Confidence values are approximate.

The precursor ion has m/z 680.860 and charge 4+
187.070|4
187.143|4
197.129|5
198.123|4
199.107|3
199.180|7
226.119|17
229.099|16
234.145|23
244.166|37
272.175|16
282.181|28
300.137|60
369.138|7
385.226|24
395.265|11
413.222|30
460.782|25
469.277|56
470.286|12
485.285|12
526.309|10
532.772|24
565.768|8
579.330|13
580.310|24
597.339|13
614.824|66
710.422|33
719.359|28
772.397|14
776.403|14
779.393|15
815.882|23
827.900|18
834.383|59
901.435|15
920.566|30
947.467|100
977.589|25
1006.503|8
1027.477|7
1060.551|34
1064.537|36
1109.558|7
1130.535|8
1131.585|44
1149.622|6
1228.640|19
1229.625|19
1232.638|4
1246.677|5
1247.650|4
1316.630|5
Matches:
1. AKEDKDLDSQVSQEGLGPLLQPQPK (0.90)
Modifications: none
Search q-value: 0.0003
Protein match: HCLS1-associated protein X-1 (Hax1, O35387)
Position in protein: 182-206
Organism: Mus musculus
Precursor neutral mass: 2719.411 Da
Residues the ladder does not order: A1-Q10, Q13-G15, P18-L19, P22-Q23, P24-K25
Peak assignments: 244.166 y2, 460.782 y8 2+, 469.277 y4, 565.768 b10 2+, 580.310 y5-NH3, 597.339 y5, 710.422 y6, 815.882 b15 2+, 920.566 y8, 977.589 y9, 1130.535 b10, 1229.625 b11, 1316.630 b12
Likely interfering peptide: MPAILDGEEAVSK/2 at m/z 680.34, with 229.099 b2, 234.145 y2, 300.137 b3, 413.222 b4, 526.309 b5, 719.359 y7, 834.383 y8, 947.467 y9, 1027.477 b10, 1060.551 y10, 1131.585 y11, 1228.640 y12

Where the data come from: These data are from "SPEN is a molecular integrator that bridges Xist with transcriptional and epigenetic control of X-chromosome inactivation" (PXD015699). Taxon: Mus musculus. Recorded for this sample: material: nuclear extract; extract: GFP-trap immunoprecipitate. Protease used: trypsin. Instrument and fragmentation method: Q Exactive HF-X, HCD.